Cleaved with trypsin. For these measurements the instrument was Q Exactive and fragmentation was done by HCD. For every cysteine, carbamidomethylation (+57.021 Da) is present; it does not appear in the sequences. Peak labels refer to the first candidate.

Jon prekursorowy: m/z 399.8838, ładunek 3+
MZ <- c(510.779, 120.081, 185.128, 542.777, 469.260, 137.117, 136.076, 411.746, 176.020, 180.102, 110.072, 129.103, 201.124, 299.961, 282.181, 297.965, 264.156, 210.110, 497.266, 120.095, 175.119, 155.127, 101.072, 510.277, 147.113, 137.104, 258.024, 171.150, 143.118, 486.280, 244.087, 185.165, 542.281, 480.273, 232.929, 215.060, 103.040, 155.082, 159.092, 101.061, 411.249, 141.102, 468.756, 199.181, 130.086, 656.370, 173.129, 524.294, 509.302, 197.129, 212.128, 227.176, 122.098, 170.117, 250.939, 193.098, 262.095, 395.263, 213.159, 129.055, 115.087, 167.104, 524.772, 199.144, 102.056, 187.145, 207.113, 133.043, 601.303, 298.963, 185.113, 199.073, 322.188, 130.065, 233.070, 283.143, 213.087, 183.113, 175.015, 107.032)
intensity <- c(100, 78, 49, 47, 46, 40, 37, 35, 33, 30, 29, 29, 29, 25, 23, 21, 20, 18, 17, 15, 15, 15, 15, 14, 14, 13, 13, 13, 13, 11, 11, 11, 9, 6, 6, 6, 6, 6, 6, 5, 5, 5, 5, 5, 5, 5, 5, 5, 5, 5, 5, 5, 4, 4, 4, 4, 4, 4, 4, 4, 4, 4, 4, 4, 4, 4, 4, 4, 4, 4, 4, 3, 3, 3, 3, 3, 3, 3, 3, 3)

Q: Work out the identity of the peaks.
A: y1 +R[+10.0083] (185.128), y2 +P (282.181), y3 +L (395.263), y4 +N (509.302), y5 +F (656.370), y6(2+) +R[+10.0083] (411.746), y7(2+) +D (469.260), y8(2+) +M[+15.9949] (542.777), y8-64(2+) (510.779), b2-64 (197.129), immonium F (120.081)

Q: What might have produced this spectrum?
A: IM[+15.9949]DR[+10.0083]FNLPR[+10.0083], probability 0.99